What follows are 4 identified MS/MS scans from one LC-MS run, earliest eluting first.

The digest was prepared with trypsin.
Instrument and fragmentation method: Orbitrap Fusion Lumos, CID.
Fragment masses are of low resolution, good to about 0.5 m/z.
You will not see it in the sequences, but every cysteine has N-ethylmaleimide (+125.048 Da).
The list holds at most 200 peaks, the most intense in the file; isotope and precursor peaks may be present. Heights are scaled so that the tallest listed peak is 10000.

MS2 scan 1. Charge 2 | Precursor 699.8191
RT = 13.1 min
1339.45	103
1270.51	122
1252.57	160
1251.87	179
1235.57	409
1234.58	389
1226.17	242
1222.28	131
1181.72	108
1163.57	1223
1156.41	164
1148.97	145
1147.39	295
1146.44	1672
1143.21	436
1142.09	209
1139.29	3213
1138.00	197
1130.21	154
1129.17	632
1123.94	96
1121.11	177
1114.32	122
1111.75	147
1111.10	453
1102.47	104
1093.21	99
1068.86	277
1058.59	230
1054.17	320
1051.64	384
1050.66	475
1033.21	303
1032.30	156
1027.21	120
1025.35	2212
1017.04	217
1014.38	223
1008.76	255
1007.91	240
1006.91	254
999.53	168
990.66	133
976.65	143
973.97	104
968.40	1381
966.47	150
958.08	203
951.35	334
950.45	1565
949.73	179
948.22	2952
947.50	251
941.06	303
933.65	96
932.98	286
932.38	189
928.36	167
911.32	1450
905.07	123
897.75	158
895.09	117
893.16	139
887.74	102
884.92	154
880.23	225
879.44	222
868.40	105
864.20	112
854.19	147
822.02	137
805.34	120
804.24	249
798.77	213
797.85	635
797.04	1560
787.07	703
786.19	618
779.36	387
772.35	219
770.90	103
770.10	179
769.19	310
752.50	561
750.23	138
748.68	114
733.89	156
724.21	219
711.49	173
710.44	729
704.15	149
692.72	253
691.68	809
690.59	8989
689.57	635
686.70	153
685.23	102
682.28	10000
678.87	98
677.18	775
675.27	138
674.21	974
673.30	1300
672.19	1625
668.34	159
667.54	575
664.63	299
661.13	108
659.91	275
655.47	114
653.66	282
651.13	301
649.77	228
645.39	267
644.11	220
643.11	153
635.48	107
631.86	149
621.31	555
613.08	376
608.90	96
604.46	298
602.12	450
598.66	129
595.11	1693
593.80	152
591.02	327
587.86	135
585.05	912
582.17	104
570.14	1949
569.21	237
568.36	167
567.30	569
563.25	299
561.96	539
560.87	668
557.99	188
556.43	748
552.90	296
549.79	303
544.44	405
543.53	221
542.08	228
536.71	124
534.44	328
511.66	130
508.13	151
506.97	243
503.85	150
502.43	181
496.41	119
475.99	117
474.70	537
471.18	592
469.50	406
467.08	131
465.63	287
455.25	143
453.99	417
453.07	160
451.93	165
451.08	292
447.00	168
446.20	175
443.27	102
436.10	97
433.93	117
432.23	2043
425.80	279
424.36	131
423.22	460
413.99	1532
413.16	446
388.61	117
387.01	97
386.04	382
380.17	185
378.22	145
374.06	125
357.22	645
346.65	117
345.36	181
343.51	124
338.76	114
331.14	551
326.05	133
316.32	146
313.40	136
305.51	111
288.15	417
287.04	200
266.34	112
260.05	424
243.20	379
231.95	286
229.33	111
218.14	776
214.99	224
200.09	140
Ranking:
1. QMNGGNSDYTIAK (very strong, 99%)
Modifications: none
Elemental formula: C57H91N17O22S
Precursor error: -0.6 ppm
Matched intensity: 39%
Cleavages seen: 9 of 12
Neutral mass: 1397.624 Da
Assigned peaks:
| m/z | ion |
|---|---|
| 218.14 | y2 |
| 231.95 | a2 |
| 260.05 | b2 |
| 331.14 | y3 |
| 413.16 | b4-H2O |
| 413.99 | b4-NH3 |
| 432.23 | y4 |
| 471.18 | b5-NH3 |
| 570.14 | y11++ |
| 585.05 | b6-NH3 |
| 595.11 | y5 |
| 602.12 | b6 |
| 672.19 | b7-NH3 |
| 690.59 | precursor-H2O++ |
| 779.36 | y7-H2O |
| 786.19 | b8-H2O |
| 787.07 | b8-NH3 |
| 797.04 | y7 |
| 797.85 | y7 13C |
| 804.24 | b8 |
| 805.34 | b8 13C |
| 911.32 | y8 |
| 950.45 | y9-H2O or b9-NH3 |
| 968.40 | y9 |
| 1025.35 | y10 |
| 1139.29 | y11 |

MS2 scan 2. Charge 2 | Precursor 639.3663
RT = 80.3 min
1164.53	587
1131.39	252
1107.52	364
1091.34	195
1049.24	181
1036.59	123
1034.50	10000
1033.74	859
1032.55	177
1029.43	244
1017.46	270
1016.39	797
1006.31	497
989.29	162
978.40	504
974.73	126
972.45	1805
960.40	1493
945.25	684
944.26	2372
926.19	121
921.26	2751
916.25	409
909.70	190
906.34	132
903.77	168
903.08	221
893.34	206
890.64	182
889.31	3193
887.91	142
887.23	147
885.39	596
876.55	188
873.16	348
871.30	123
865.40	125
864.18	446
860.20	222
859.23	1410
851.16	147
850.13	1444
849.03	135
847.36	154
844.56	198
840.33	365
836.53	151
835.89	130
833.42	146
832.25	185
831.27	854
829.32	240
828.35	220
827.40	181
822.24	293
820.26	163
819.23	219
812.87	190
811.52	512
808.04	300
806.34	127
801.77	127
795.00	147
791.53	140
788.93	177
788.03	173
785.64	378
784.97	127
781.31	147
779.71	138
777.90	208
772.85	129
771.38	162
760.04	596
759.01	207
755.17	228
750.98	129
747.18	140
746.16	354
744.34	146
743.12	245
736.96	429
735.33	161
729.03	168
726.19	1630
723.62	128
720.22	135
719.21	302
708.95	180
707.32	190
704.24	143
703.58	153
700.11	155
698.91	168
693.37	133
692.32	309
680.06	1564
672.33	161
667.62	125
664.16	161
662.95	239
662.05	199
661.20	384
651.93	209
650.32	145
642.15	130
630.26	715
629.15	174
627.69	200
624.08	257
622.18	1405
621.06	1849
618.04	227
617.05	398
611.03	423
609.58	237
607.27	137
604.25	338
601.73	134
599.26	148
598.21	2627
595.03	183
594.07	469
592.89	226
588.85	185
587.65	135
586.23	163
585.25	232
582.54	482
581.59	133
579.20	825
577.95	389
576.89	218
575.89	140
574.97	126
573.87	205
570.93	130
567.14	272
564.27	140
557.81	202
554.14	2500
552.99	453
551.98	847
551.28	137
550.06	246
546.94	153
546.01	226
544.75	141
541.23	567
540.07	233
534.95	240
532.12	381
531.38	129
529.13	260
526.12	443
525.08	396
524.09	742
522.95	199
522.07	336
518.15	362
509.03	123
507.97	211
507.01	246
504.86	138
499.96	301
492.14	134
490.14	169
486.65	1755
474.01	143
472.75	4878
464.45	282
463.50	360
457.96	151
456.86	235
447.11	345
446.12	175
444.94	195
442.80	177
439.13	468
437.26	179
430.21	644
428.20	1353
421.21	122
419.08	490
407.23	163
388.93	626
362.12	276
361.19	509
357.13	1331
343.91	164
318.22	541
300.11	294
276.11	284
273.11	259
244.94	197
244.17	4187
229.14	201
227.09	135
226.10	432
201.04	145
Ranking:
1. IGFAYQGIAIPK (very strong, 99%)
Modifications: none
Elemental formula: C62H96N14O15
Precursor error: +0.1 ppm
Matched intensity: 40%
Cleavages seen: 11 of 11
Neutral mass: 1276.718 Da
Assigned peaks:
| m/z | ion |
|---|---|
| 244.17 | y2 |
| 357.13 | y3 |
| 388.93 | b4 |
| 428.20 | y4 |
| 541.23 | y5 |
| 551.98 | b5 |
| 554.14 | y10++ |
| 598.21 | y6 |
| 599.26 | y6 13C |
| 680.06 | b6 |
| 719.21 | b7-H2O |
| 720.22 | b7-H2O 13C |
| 726.19 | y7 |
| 850.13 | b8 |
| 851.16 | b8 13C |
| 889.31 | y8 |
| 921.26 | b9 |
| 960.40 | y9 |
| 1016.39 | b10-H2O |
| 1034.50 | b10 |
| 1107.52 | y10 |
| 1131.39 | b11 |
| 1164.53 | y11 |

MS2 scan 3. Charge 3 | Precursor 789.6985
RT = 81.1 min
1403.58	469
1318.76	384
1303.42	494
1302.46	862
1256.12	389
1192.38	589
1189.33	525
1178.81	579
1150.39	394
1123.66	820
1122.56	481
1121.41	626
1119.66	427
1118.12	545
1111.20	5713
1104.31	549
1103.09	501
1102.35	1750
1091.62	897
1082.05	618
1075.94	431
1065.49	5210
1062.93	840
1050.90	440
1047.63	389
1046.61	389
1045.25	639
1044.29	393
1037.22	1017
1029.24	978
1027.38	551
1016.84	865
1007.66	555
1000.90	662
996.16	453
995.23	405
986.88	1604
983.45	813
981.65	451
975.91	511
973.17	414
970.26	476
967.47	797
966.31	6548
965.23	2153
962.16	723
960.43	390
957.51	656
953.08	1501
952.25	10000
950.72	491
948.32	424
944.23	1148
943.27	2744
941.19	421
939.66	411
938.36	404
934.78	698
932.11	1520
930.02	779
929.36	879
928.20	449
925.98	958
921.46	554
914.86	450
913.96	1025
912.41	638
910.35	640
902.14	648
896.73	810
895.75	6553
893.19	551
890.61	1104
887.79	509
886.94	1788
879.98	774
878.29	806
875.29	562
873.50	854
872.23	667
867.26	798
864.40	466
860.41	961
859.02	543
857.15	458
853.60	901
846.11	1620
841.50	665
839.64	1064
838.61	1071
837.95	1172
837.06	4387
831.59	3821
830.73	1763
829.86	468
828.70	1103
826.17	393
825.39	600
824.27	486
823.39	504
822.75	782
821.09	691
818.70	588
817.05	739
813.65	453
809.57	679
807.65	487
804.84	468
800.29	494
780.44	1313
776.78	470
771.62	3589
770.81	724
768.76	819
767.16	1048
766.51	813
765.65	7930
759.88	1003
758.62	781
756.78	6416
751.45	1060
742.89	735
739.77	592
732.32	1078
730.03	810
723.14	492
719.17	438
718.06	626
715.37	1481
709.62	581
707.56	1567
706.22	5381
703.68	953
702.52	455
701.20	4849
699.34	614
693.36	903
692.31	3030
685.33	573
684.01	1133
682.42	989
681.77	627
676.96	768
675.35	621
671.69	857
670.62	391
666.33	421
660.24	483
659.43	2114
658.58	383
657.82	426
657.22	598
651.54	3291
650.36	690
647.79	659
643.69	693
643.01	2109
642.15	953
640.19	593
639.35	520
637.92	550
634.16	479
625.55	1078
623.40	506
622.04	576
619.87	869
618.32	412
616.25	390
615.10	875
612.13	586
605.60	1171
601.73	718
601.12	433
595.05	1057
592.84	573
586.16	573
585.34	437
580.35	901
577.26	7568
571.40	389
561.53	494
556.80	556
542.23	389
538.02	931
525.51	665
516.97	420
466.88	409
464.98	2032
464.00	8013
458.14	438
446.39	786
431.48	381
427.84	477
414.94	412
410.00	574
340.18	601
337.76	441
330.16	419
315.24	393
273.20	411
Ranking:
1. TDIHENDNSYLVEMELPGYK (very strong, 99%)
Modifications: none
Elemental formula: C103H155N25O37S
Precursor error: +0.0 ppm
Matched intensity: 44%
Cleavages seen: 11 of 19
Neutral mass: 2366.074 Da
Assigned peaks:
| m/z | ion |
|---|---|
| 464.00 | y4 |
| 464.98 | y4 13C |
| 577.26 | y5 |
| 595.05 | b10++ |
| 651.54 | b11++ |
| 671.69 | y11++ |
| 692.31 | b12-H2O++ or b6-H2O |
| 701.20 | b12++ |
| 706.22 | y6 |
| 756.78 | b13-H2O++ |
| 765.65 | b13++ |
| 771.62 | y13++ |
| 831.59 | b14++ |
| 837.06 | y7 |
| 837.95 | y7 13C |
| 895.75 | b15++ |
| 952.25 | b16++ |
| 966.31 | y8 |
| 967.47 | y8 13C |
| 1029.24 | b18++ |
| 1065.49 | y9 |
| 1111.20 | b19++ |
| 1189.33 | b10 |
| 1302.46 | b11 |
| 1303.42 | b11 13C |

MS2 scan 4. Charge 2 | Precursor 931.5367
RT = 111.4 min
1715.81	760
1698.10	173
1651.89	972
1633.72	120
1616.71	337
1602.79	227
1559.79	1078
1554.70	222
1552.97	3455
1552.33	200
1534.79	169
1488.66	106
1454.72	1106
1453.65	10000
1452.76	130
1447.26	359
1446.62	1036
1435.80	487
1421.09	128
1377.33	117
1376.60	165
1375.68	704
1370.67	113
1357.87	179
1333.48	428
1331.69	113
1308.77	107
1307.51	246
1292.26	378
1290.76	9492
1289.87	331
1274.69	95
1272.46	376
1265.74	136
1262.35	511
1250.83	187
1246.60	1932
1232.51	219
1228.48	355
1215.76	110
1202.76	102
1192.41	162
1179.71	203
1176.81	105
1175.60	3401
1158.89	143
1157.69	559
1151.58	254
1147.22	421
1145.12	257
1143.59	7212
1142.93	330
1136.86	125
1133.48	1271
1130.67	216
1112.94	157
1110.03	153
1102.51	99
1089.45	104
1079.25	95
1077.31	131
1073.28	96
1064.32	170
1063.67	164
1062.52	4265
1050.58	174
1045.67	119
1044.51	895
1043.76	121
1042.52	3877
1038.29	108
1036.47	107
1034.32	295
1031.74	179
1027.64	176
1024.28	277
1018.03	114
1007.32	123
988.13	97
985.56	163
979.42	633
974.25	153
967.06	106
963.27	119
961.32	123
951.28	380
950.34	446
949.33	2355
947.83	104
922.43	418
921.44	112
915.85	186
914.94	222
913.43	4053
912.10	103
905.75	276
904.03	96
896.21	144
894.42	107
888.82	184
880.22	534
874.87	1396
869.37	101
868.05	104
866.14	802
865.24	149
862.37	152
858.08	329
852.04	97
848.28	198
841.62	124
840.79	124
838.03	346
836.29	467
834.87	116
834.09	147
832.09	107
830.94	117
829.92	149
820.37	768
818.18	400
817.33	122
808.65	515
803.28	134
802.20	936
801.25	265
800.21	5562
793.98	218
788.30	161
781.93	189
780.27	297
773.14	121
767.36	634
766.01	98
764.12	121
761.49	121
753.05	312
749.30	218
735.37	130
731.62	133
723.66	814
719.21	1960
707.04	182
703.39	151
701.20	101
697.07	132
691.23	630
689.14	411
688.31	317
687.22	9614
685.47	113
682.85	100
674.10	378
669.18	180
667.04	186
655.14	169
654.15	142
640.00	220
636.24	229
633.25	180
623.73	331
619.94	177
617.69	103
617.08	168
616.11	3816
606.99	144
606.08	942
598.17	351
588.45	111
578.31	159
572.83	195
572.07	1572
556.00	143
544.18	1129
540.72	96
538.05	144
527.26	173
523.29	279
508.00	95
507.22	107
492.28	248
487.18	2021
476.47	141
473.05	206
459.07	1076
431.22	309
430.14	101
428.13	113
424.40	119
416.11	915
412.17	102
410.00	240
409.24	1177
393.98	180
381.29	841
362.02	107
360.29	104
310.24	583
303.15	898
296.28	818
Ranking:
1. LPVVYFTELLAEALGVK (very strong, 99%)
Modifications: none
Elemental formula: C90H144N18O24
Precursor error: -0.7 ppm
Matched intensity: 75%
Cleavages seen: 16 of 16
Neutral mass: 1861.059 Da
Assigned peaks:
| m/z | ion |
|---|---|
| 303.15 | y3 |
| 310.24 | b3 |
| 381.29 | a4 |
| 409.24 | b4 |
| 416.11 | y4 |
| 487.18 | y5 |
| 544.18 | a5 |
| 572.07 | b5 |
| 598.17 | y6-H2O |
| 616.11 | y6 |
| 617.08 | y6 13C |
| 687.22 | y7 |
| 688.31 | y7 13C |
| 691.23 | a6 |
| 719.21 | b6 |
| 800.21 | y8 |
| 801.25 | y8 13C |
| 802.20 | b7-H2O |
| 803.28 | b7-H2O 13C |
| 820.37 | b7 |
| 866.14 | y16-H2O++ |
| 874.87 | y16++ |
| 913.43 | y9 |
| 922.43 | precursor-H2O++ |
| 949.33 | b8 |
| 950.34 | b8 13C |
| 1042.52 | y10 |
| 1044.51 | b9-H2O |
| 1045.67 | b9-H2O 13C |
| 1062.52 | b9 |
| 1063.67 | b9 13C |
| 1143.59 | y11 |
| 1157.69 | b10-H2O |
| 1158.89 | b10-H2O 13C |
| 1175.60 | b10 |
| 1228.48 | b11-H2O |
| 1246.60 | b11 |
| 1272.46 | y12-H2O |
| 1290.76 | y12 |
| 1375.68 | b12 |
| 1376.60 | b12 13C |
| 1435.80 | y13-H2O |
| 1446.62 | b13 |
| 1453.65 | y13 |
| 1454.72 | y13 13C |
| 1552.97 | y14 |
| 1559.79 | b14 |
| 1616.71 | b15 |
| 1651.89 | y15 |
| 1715.81 | b16 |